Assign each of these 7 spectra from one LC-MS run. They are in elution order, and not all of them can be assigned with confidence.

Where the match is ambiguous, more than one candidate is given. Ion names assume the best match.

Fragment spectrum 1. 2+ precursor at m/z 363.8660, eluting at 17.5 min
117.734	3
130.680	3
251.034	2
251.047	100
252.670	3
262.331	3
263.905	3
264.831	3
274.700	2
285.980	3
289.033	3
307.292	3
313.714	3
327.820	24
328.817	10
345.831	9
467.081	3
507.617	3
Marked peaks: -
Peptide candidates: unknown

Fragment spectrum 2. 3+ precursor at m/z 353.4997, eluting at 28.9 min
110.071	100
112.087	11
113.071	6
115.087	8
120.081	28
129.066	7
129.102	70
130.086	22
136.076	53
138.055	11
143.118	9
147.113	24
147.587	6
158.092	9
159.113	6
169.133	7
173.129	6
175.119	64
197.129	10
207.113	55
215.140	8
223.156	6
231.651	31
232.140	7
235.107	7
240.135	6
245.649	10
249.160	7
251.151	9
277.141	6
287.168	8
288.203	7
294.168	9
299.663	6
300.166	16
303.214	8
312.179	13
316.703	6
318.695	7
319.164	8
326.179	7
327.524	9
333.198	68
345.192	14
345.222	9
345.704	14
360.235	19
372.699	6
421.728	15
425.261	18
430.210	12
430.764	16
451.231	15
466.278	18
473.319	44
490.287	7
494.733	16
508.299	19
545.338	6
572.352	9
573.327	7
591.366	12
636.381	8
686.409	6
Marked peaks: -
Peptide candidates: not identified

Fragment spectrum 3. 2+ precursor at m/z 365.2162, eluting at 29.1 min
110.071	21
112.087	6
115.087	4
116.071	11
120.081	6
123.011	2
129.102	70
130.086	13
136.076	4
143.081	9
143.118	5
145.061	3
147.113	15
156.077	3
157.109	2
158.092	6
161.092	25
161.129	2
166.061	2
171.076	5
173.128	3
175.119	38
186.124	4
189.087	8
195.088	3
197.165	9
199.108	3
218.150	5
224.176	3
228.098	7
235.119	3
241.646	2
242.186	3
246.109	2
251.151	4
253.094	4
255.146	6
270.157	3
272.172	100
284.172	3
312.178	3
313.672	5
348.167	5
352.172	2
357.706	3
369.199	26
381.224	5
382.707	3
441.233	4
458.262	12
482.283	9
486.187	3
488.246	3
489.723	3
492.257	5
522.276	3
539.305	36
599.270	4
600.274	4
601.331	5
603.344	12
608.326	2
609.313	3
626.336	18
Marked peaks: -
Peptide candidates: unknown

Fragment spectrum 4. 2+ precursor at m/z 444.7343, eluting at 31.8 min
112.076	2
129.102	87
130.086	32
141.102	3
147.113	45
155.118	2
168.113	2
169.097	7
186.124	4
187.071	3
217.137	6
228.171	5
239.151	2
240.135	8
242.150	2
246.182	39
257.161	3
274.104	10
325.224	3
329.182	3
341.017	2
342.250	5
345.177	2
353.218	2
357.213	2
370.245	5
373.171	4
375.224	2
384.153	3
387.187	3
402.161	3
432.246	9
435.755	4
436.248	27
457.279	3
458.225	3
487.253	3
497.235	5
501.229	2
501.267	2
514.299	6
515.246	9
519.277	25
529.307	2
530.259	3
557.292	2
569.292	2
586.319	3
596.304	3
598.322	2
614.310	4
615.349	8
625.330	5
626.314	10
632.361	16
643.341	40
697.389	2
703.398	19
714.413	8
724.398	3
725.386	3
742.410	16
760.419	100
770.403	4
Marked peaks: -
Peptide candidates: no reliable match
Several fragments fit a peptide of similar m/z: KGALSGEVK [z=2] - y1 147.113, b2 186.124, y2 246.182, b3 257.161, b4 370.245, y3 375.224, y4 432.246, b5 457.279, b6 514.299, y5 519.277, y6 632.361, b7 643.341, y7 703.398, b8 742.410, y8 760.419

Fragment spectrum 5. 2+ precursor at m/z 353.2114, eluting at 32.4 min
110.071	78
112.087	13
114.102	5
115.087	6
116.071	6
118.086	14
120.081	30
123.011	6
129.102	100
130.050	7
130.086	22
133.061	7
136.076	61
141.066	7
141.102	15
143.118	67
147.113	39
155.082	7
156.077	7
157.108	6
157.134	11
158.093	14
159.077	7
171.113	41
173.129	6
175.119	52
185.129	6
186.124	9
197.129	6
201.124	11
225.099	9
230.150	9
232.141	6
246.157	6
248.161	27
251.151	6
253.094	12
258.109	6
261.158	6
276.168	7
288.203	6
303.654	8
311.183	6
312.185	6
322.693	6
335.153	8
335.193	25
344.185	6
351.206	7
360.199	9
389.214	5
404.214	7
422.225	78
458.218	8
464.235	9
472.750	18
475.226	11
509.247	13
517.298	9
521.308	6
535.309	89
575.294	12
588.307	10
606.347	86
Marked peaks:
y1-H2O 129.102
y1-NH3 130.086
a2 143.118
y1 147.113
internal AI-CO 157.134
b2 171.113
internal IS-CO 173.129
internal AI 185.129
internal IS 201.124
y2-H2O 230.150
y2 248.161
y3 335.193
y4-H2O 404.214
y4 422.225
y5-H2O 517.298
y5 535.309
y6 606.347
Peptide candidates:
1. VAISSTK [0.98]

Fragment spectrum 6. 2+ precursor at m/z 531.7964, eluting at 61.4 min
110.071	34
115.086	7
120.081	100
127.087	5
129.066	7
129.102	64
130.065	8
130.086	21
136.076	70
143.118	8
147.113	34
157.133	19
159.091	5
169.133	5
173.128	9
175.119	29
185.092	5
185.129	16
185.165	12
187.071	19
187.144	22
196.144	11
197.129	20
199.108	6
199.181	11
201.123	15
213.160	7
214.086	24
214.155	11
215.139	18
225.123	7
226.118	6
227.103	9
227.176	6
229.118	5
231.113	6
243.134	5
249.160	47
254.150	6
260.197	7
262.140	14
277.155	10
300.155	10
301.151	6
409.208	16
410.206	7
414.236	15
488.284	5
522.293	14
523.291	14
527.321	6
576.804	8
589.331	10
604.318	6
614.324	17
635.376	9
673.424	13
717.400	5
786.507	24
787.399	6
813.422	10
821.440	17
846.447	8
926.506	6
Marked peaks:
imm(F) 120.081
y1-H2O 129.102
y1-NH3 130.086
y1 147.113
a2 214.155
b2-NH3 225.123
y2 262.140
internal LGE 300.155
y3 409.208
b4-H2O 410.206
y4 522.293
y5 635.376
y7 821.440
Peptide candidates:
1. QLGEILFDK [0.98]

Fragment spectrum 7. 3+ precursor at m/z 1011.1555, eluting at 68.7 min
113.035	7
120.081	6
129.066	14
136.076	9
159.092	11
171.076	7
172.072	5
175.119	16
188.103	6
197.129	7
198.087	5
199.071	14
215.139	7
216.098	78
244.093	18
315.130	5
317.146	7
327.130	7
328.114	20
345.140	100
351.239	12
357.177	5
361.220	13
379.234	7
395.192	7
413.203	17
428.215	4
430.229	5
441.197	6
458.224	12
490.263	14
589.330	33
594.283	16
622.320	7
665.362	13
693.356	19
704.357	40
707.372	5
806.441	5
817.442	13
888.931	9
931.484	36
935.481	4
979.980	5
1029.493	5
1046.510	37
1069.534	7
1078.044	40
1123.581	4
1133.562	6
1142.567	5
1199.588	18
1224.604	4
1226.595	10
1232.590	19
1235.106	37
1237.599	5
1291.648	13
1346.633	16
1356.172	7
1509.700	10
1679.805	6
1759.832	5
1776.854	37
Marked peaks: -
Peptide candidates: none found

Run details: Digest: trypsin. How were the spectra acquired? On Orbitrap Exploris 480, using HCD.